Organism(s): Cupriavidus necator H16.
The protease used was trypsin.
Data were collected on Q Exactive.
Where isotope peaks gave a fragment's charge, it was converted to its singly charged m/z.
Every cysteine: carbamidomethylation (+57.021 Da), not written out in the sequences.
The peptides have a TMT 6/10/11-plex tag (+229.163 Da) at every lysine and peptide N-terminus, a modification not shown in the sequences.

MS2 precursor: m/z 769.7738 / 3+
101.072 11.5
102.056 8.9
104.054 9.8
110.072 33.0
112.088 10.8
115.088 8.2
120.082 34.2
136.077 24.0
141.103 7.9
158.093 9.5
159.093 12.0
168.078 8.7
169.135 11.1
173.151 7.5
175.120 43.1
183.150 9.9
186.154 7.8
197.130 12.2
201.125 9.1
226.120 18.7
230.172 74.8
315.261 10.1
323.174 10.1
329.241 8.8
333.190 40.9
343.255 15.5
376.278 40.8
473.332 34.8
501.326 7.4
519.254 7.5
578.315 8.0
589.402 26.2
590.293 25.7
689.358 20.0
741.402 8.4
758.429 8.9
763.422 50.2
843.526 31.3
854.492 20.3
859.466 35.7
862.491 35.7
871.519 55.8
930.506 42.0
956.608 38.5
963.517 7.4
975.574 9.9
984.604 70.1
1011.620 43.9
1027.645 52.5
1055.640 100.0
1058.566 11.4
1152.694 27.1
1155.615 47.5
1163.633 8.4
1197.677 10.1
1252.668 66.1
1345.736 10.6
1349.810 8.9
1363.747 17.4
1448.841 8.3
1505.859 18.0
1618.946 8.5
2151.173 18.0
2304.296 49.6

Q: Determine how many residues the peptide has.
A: It contains 19 residues.

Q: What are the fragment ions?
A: 175.120 -> y1 +R; 333.190 -> y3 +AS; 519.254 -> y5 +AD; 590.293 -> y6 +A; 689.358 -> y7 +V; 859.466 -> y9 +GL; 930.506 -> y10 +A; 1058.566 -> y11 +Q; 1155.615 -> y12 +P; 578.315 -> y12++; 1252.668 -> y13 +P; 758.429 -> b3 +RWW; 871.519 -> b4 +L; 984.604 -> b5 +L; 1055.640 -> b6 +A; 1152.694 -> b7 +P; 1448.841 -> b10 +PQA; 1505.859 -> b11 +G; 1618.946 -> b12 +L; 158.093 -> y1-NH3; 741.402 -> b3-NH3; 854.492 -> b4-NH3; 843.526 -> a4; 956.608 -> a5; 1027.645 -> a6; 226.120 -> internal PQ; 323.174 -> internal PPQ; 101.072 -> imm. Q; 112.088 -> imm. R-NH3; 159.093 -> imm. W; 230.172 -> tag ion

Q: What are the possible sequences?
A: RWWLLAPPQAGLVAADASR
P(correct): 0.90
Runners-up: none found